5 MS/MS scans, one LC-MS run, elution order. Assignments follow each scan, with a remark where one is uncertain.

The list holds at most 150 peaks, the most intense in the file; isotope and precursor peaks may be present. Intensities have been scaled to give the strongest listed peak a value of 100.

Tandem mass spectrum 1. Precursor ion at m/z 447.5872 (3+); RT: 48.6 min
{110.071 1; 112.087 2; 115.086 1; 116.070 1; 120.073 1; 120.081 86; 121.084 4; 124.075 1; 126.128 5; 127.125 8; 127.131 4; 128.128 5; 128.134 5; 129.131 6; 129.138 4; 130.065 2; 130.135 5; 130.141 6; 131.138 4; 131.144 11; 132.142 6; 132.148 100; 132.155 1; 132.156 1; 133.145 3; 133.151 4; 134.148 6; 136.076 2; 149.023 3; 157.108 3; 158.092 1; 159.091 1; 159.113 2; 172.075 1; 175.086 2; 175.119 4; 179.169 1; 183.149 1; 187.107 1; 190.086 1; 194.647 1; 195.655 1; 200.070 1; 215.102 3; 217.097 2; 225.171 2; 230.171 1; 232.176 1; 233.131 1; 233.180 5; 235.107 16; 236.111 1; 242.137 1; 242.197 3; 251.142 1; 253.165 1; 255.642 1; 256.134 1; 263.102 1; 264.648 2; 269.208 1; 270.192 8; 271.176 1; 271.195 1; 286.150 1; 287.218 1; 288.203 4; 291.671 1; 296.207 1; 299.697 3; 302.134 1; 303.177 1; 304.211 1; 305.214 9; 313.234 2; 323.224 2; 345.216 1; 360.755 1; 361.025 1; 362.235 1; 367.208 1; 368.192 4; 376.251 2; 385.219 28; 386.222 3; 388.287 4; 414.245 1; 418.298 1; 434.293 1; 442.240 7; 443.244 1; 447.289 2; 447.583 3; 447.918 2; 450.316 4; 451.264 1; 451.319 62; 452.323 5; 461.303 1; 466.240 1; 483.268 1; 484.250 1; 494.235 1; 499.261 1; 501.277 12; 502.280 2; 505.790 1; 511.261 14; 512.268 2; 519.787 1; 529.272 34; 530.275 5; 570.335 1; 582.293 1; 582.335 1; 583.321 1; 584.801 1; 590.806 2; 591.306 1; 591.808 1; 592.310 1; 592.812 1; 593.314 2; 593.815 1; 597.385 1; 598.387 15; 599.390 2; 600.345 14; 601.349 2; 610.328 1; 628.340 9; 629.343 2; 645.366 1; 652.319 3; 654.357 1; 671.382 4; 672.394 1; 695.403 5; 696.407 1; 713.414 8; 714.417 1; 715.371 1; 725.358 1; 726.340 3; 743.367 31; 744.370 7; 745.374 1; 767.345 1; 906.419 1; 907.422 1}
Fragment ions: {"451.319": "y1 +K(+304.21)", "598.387": "y2 +F", "299.697": "y2²⁺", "713.414": "y3 +D", "270.192": "b2 +RL", "385.219": "b3 +D", "442.240": "b4 +G", "529.272": "b5 +S", "628.340": "b6 +V", "743.367": "b7 +D", "434.293": "y1-NH3", "695.403": "y3-H2O", "253.165": "b2-NH3", "367.208": "b3-H2O", "368.192": "b3-NH3", "511.261": "b5-H2O", "256.134": "b5-H2O²⁺", "610.328": "b6-H2O", "725.358": "b7-H2O", "726.340": "b7-NH3", "242.197": "a2", "414.245": "a4", "501.277": "a5", "600.345": "a6", "715.371": "a7", "159.113": "int. SV-CO", "187.107": "int. SV", "215.102": "int. VD", "235.107": "int. DF-CO", "263.102": "int. DF", "302.134": "int. SVD", "112.087": "imm(R-NH3)", "120.081": "imm(F)", "305.214": "tag ion", "126.128": "tag reporter", "127.125": "tag reporter", "127.131": "tag reporter", "128.128": "tag reporter", "128.134": "tag reporter", "129.131": "tag reporter", "129.138": "tag reporter", "130.135": "tag reporter", "130.141": "tag reporter", "131.138": "tag reporter", "131.144": "tag reporter", "132.142": "tag reporter", "132.148": "tag reporter", "132.155": "tag reporter", "133.145": "tag reporter", "133.151": "tag reporter", "134.148": "tag reporter", "121.084": "imm(F) iso1", "236.111": "int. DF-CO iso1", "271.195": "b2 iso1", "386.222": "b3 iso1", "443.244": "b4 iso1", "452.323": "y1 iso1", "502.280": "a5 iso1", "512.268": "b5-H2O iso1", "530.275": "b5 iso1", "599.390": "y2 iso1", "601.349": "a6 iso1", "629.343": "b6 iso1", "696.407": "y3-H2O iso1", "714.417": "y3 iso1", "744.370": "b7 iso1", "745.374": "b7 iso2"}
Proposed sequence: RLDGSVDFK(+304.21) [almost certain, 99%]
Modifications: a TMTpro tag on K9 | Molecular formula: C53[13C]7H98N14[15N]2O18 | Bonds covered: 7 of 8

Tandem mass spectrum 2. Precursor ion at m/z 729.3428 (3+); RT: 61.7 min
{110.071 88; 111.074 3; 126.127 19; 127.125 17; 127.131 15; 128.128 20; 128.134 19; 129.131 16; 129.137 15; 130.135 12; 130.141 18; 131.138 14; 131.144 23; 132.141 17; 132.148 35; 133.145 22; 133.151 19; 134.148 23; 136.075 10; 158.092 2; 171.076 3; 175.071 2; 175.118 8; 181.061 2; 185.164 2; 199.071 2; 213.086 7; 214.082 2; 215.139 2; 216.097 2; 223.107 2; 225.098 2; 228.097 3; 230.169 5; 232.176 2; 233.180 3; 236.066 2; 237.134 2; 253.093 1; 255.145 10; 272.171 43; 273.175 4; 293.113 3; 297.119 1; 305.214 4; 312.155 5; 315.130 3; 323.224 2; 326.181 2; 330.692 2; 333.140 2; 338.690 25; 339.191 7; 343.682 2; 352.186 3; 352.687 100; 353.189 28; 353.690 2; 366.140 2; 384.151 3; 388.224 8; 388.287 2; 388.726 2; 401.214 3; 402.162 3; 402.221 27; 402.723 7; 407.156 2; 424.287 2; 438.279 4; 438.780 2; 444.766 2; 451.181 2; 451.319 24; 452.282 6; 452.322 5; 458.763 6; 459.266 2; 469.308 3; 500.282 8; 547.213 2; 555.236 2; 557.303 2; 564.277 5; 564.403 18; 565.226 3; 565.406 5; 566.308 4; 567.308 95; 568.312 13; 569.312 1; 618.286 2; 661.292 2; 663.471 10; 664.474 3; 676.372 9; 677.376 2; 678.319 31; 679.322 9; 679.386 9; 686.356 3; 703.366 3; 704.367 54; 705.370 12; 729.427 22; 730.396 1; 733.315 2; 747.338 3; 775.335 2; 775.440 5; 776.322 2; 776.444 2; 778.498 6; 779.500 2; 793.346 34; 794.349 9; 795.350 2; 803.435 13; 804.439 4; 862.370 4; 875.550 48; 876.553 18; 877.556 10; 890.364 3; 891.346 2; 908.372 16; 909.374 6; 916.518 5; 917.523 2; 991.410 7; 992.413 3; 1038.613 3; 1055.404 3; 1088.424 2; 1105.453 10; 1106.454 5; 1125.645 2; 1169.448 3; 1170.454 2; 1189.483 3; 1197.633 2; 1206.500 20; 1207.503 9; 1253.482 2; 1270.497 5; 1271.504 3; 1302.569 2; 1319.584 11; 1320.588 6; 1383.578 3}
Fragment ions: {"175.118": "y1 +R", "272.171": "y2 +P", "401.214": "y3 +E", "564.277": "y4 +Y", "678.319": "y5 +N", "793.346": "y6 +N(+0.98)", "908.372": "y7 +N(+0.98)", "1055.404": "y8 +M(+15.99)", "1169.448": "y9 +N", "1270.497": "y10 +T", "1383.578": "y11 +I", "452.282": "b1 +(+304.21)-F", "567.308": "b2 +D", "704.367": "b3 +H", "352.687": "b3²⁺", "803.435": "b4 +V", "402.221": "b4²⁺", "916.518": "b5 +I", "458.763": "b5²⁺", "566.308": "b7²⁺ +TN", "158.092": "y1-NH3", "255.145": "y2-NH3", "661.292": "y5-NH3", "775.335": "y6-H2O", "776.322": "y6-NH3", "890.364": "y7-H2O", "891.346": "y7-NH3", "991.410": "y8-CH4SO", "1105.453": "y9-CH4SO", "1206.500": "y10-CH4SO", "1253.482": "y10-NH3", "1319.584": "y11-CH4SO", "733.315": "y12-NH3²⁺", "686.356": "b3-H2O", "343.682": "b3-H2O²⁺", "500.282": "b6-H2O²⁺", "557.303": "b7-H2O²⁺", "424.287": "a1", "676.372": "a3", "775.440": "a4", "215.139": "int. IT", "216.097": "int. TN", "225.098": "int. DH-CO", "237.134": "int. HV", "253.093": "int. DH", "293.113": "int. YE", "407.156": "int. NYE", "110.071": "imm(H)", "136.075": "imm(Y)", "305.214": "tag ion", "126.127": "tag reporter", "127.125": "tag reporter", "127.131": "tag reporter", "128.128": "tag reporter", "128.134": "tag reporter", "129.131": "tag reporter", "129.137": "tag reporter", "130.135": "tag reporter", "130.141": "tag reporter", "131.138": "tag reporter", "131.144": "tag reporter", "132.141": "tag reporter", "132.148": "tag reporter", "133.145": "tag reporter", "133.151": "tag reporter", "134.148": "tag reporter", "111.074": "imm(H) iso1", "273.175": "y2 iso1", "353.189": "b3²⁺ iso1", "353.690": "b3²⁺ iso2", "402.723": "b4²⁺ iso1", "459.266": "b5²⁺ iso1", "568.312": "b2 iso1", "569.312": "b2 iso2", "677.376": "a3 iso1", "679.322": "y5 iso1", "705.370": "b3 iso1", "776.444": "a4 iso1", "794.349": "y6 iso1", "795.350": "y6 iso2", "804.439": "b4 iso1", "909.374": "y7 iso1", "917.523": "b5 iso1", "992.413": "y8-CH4SO iso1", "1106.454": "y9-CH4SO iso1", "1170.454": "y9 iso1", "1207.503": "y10-CH4SO iso1", "1271.504": "y10 iso1", "1320.588": "y11-CH4SO iso1"}
Proposed sequence: (+304.21)-FDHVITNM(+15.99)N(+0.98)N(+0.98)NYEPR [almost certain, 99%]
Modifications: a TMTpro tag on the N-terminus, oxidation on M8, deamidation on N9 and deamidation on N10 | Molecular formula: C88[13C]7H141N23[15N]2O32S | Bonds covered: 14 of 14

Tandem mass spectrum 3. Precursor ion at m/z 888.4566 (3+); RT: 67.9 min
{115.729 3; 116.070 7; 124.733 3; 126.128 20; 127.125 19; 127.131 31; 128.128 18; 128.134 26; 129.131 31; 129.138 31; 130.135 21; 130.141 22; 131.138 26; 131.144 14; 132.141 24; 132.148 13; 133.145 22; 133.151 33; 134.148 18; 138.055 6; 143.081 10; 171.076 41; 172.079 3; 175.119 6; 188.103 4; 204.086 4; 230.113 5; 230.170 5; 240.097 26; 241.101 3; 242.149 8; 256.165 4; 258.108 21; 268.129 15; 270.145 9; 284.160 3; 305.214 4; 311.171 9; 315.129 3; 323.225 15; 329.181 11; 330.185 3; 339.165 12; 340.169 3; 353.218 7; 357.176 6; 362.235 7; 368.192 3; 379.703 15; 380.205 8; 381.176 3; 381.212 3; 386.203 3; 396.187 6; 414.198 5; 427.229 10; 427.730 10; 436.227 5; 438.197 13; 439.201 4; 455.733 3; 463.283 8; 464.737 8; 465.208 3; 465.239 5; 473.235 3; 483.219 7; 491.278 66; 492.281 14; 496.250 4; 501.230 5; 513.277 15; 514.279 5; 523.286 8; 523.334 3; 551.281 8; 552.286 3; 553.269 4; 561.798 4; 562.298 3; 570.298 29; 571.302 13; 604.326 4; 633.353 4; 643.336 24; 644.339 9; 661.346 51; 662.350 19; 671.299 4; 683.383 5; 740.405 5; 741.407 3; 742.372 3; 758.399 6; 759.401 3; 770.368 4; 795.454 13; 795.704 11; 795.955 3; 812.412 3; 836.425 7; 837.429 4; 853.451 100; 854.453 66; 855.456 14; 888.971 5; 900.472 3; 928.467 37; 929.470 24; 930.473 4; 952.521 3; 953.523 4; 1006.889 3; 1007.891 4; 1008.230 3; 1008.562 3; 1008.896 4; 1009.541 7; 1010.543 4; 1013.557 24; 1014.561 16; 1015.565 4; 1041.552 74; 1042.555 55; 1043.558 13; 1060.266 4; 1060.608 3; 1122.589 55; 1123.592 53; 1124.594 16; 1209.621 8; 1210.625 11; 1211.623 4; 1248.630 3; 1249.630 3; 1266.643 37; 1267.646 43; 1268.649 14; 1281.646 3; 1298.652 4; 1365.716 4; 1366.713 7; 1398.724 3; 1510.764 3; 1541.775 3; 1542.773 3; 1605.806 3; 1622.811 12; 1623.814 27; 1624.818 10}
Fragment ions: {"175.119": "y1 +R", "513.277": "y5", "570.298": "y6 +G", "683.383": "y7 +I", "740.405": "y8 +G", "853.451": "y9 +P(+15.99)", "427.229": "y9²⁺", "952.521": "y10 +V", "1009.541": "y11 +G", "1122.589": "y12 +P(+15.99)", "561.798": "y12²⁺", "1209.621": "y13 +S", "1266.643": "y14 +G", "1365.716": "y15 +V", "1622.811": "y18 +P(+15.99)GS", "362.235": "b1 +(+304.21)-G", "491.278": "b2 +E", "604.326": "b3 +P(+15.99)", "661.346": "b4 +G", "758.399": "b5 +P", "928.467": "b7 +P(+15.99)G", "1041.552": "b8 +L", "1298.652": "b11 +P(+15.99)GS", "1541.775": "b14 +VGS", "496.250": "y5-NH3", "553.269": "y6-NH3", "836.425": "y9-NH3", "1248.630": "y14-H2O", "643.336": "b4-H2O", "463.283": "a2", "633.353": "a4", "900.472": "a7", "1013.557": "a8", "143.081": "int. P(+15.99)G-CO", "171.076": "int. P(+15.99)G", "240.097": "int. P(+15.99)GS-H2O", "258.108": "int. P(+15.99)GS", "268.129": "int. P(+15.99)GP", "270.145": "int. P(+15.99)GV", "284.160": "int. P(+15.99)GL", "315.129": "int. GSP(+15.99)G", "339.165": "int. PP(+15.99)GA", "357.176": "int. P(+15.99)GSV", "381.176": "int. P(+15.99)GPP(+15.99)", "381.212": "int. PP(+15.99)GL", "414.198": "int. P(+15.99)GSVG", "438.197": "int. P(+15.99)GPP(+15.99)G", "501.230": "int. P(+15.99)GSVGS", "551.281": "int. P(+15.99)GPP(+15.99)GL", "305.214": "tag ion", "126.128": "tag reporter", "127.125": "tag reporter", "127.131": "tag reporter", "128.128": "tag reporter", "128.134": "tag reporter", "129.131": "tag reporter", "129.138": "tag reporter", "130.135": "tag reporter", "130.141": "tag reporter", "131.138": "tag reporter", "131.144": "tag reporter", "132.141": "tag reporter", "132.148": "tag reporter", "133.145": "tag reporter", "133.151": "tag reporter", "134.148": "tag reporter", "172.079": "int. P(+15.99)G iso1", "241.101": "int. P(+15.99)GS-H2O iso1", "340.169": "int. PP(+15.99)GA iso1", "427.730": "y9²⁺ iso1", "439.201": "int. P(+15.99)GPP(+15.99)G iso1", "492.281": "b2 iso1", "514.279": "y5 iso1", "552.286": "int. P(+15.99)GPP(+15.99)GL iso1", "562.298": "y12²⁺ iso1", "571.302": "y6 iso1", "644.339": "b4-H2O iso1", "662.350": "b4 iso1", "741.407": "y8 iso1", "759.401": "b5 iso1", "837.429": "y9-NH3 iso1", "854.453": "y9 iso1", "855.456": "y9 iso2", "929.470": "b7 iso1", "930.473": "b7 iso2", "1010.543": "y11 iso1", "1014.561": "a8 iso1", "1015.565": "a8 iso2", "1042.555": "b8 iso1", "1043.558": "b8 iso2", "1123.592": "y12 iso1", "1124.594": "y12 iso2", "1210.625": "y13 iso1", "1211.623": "y13 iso2", "1249.630": "y14-H2O iso1", "1267.646": "y14 iso1", "1268.649": "y14 iso2", "1542.773": "b14 iso1"}
Proposed sequence: (+304.21)-GEP(+15.99)GPP(+15.99)GLP(+15.99)GSVGSP(+15.99)GVP(+15.99)GIGPP(+15.99)GAR [more likely than not, 70%]

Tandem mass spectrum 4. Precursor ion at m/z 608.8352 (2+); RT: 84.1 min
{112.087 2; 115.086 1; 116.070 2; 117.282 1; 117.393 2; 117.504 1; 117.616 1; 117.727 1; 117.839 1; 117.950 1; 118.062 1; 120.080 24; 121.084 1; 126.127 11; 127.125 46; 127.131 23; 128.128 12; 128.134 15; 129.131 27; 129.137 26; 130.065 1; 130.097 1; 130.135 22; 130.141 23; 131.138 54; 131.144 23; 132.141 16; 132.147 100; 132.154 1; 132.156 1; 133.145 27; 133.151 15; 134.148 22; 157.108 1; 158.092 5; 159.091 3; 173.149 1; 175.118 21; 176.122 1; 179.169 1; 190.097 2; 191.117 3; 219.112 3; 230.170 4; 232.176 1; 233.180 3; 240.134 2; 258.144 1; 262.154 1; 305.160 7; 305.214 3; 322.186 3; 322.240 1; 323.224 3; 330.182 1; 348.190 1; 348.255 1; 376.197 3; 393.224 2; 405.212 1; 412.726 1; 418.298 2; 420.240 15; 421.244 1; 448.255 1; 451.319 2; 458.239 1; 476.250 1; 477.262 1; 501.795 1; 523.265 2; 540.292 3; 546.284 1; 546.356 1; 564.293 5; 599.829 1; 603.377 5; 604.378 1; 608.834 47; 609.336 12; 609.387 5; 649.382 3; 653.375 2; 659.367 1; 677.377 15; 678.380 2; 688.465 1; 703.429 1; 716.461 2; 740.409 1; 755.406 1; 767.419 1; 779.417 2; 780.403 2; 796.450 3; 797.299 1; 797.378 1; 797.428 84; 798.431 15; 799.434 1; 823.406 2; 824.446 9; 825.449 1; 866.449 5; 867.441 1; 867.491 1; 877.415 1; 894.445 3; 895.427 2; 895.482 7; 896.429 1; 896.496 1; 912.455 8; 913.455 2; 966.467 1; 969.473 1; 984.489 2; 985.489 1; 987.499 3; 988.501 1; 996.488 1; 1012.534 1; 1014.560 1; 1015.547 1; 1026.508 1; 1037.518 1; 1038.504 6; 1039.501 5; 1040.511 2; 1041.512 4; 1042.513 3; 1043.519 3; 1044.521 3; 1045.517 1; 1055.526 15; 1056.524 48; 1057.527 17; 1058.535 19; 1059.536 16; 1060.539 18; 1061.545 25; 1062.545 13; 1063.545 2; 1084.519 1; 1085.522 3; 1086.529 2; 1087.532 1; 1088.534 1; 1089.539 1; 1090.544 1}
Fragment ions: {"175.118": "y1 +R", "322.186": "y2 +F", "393.224": "y3 +A", "540.292": "y4 +F", "653.375": "y5 +L", "740.409": "y6 +S", "797.428": "y7 +G", "420.240": "b1 +(+304.21)-N(+0.98)", "477.262": "b2 +G", "564.293": "b3 +S", "677.377": "b4 +L", "824.446": "b5 +F", "895.482": "b6 +A", "157.108": "y1-H2O", "158.092": "y1-NH3", "305.160": "y2-NH3", "376.197": "y3-NH3", "523.265": "y4-NH3", "779.417": "y7-H2O", "780.403": "y7-NH3", "546.284": "b3-H2O", "659.367": "b4-H2O", "649.382": "a4", "796.450": "a5", "867.491": "a6", "599.829": "prec-H2O²⁺", "608.834": "prec²⁺", "191.117": "int. FA-CO", "219.112": "int. FA", "240.134": "int. GSL-H2O", "258.144": "int. GSL", "330.182": "int. SLF-H2O", "348.190": "int. SLF", "405.212": "int. GSLF", "112.087": "imm(R-NH3)", "120.080": "imm(F)", "305.214": "tag ion", "126.127": "tag reporter", "127.125": "tag reporter", "127.131": "tag reporter", "128.128": "tag reporter", "128.134": "tag reporter", "129.131": "tag reporter", "129.137": "tag reporter", "130.135": "tag reporter", "130.141": "tag reporter", "131.138": "tag reporter", "131.144": "tag reporter", "132.141": "tag reporter", "132.147": "tag reporter", "132.154": "tag reporter", "133.145": "tag reporter", "133.151": "tag reporter", "134.148": "tag reporter", "121.084": "imm(F) iso1", "176.122": "y1 iso1", "421.244": "b1 iso1", "609.336": "prec²⁺ iso1", "678.380": "b4 iso1", "798.431": "y7 iso1", "799.434": "y7 iso2", "825.449": "b5 iso1"}
Proposed sequence: (+304.21)-N(+0.98)GSLFAFR [almost certain, 99%]
Modifications: a TMTpro tag on the N-terminus and deamidation on N1 | Molecular formula: C50[13C]7H86N12[15N]2O15 | Bonds covered: 7 of 7

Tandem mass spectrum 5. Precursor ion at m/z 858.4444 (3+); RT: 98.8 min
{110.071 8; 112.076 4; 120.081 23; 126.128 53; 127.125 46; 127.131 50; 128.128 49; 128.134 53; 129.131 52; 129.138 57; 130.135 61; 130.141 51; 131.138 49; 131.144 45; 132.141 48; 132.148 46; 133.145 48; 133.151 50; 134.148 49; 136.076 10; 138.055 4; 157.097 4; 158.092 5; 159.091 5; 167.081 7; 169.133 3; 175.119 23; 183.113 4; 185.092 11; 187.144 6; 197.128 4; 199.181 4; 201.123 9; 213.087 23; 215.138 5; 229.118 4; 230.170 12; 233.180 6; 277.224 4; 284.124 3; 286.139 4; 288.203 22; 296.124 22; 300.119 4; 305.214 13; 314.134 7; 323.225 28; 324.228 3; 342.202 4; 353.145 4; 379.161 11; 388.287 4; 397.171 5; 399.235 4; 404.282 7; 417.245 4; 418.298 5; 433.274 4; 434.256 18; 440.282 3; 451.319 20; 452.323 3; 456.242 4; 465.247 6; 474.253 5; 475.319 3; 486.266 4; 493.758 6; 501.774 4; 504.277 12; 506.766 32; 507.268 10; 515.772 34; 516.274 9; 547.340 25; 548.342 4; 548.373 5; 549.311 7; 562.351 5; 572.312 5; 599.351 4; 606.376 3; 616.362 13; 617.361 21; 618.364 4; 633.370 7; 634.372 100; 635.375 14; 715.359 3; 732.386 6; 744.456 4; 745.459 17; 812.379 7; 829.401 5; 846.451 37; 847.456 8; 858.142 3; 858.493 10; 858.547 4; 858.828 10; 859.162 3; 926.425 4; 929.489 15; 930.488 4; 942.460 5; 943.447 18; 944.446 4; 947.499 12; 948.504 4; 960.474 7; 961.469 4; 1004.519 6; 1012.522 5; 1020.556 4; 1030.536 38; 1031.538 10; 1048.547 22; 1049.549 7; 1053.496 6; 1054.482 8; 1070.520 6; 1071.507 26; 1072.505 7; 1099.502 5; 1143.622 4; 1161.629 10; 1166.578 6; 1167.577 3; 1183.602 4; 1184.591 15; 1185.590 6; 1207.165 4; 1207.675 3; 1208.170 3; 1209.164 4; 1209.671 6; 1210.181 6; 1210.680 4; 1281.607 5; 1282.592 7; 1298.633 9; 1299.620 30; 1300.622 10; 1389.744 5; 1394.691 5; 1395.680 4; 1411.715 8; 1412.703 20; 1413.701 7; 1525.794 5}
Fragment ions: {"175.119": "y1 +R", "288.203": "y2 +L", "417.245": "y3 +E", "504.277": "y4 +S", "617.361": "y5 +I", "732.386": "y6 +D", "829.401": "y7 +N(-17.03)", "943.447": "y8 +N", "1071.507": "y9 +Q", "1184.591": "y10 +L", "1299.620": "y11 +D", "1412.703": "y12 +L", "1525.794": "y13 +L", "434.256": "b1 +(+304.21)-E", "547.340": "b2 +I", "634.372": "b3 +S", "846.451": "b5 +PD", "947.499": "b6 +T", "1048.547": "b7 +T", "1161.629": "b8 +L", "1389.744": "b10 +LD", "158.092": "y1-NH3", "399.235": "y3-H2O", "486.266": "y4-H2O", "599.351": "y5-H2O", "715.359": "y6-NH3", "812.379": "y7-NH3", "926.425": "y8-NH3", "1053.496": "y9-H2O", "1054.482": "y9-NH3", "1166.578": "y10-H2O", "1281.607": "y11-H2O", "1282.592": "y11-NH3", "1394.691": "y12-H2O", "616.362": "b3-H2O", "929.489": "b6-H2O", "1030.536": "b7-H2O", "1143.622": "b8-H2O", "606.376": "a3", "1020.556": "a7", "157.097": "int. SP-CO", "167.081": "int. SP-H2O", "183.113": "int. IS-H2O", "185.092": "int. SP", "187.144": "int. TL-CO", "197.128": "int. TL-H2O", "201.123": "int. IS", "213.087": "int. PD", "215.138": "int. TL", "229.118": "int. LD", "296.124": "int. PDT-H2O", "300.119": "int. SPD", "314.134": "int. PDT", "342.202": "int. LLD", "305.214": "tag ion", "126.128": "tag reporter", "127.125": "tag reporter", "127.131": "tag reporter", "128.128": "tag reporter", "128.134": "tag reporter", "129.131": "tag reporter", "129.138": "tag reporter", "130.135": "tag reporter", "130.141": "tag reporter", "131.138": "tag reporter", "131.144": "tag reporter", "132.141": "tag reporter", "132.148": "tag reporter", "133.145": "tag reporter", "133.151": "tag reporter", "134.148": "tag reporter", "548.342": "b2 iso1", "618.364": "y5 iso1", "635.375": "b3 iso1", "847.456": "b5 iso1", "930.488": "b6-H2O iso1", "944.446": "y8 iso1", "948.504": "b6 iso1", "1031.538": "b7-H2O iso1", "1049.549": "b7 iso1", "1072.505": "y9 iso1", "1167.577": "y10-H2O iso1", "1185.590": "y10 iso1", "1300.622": "y11 iso1", "1413.701": "y12 iso1"}
Proposed sequence: (+304.21)-EISPDTTLLDLQNN(-17.03)DISELR [more likely than not, 70%]

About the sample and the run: Sample organism: Homo sapiens. Digested with trypsin. Instrument: Orbitrap Exploris 480 (fragmentation by HCD).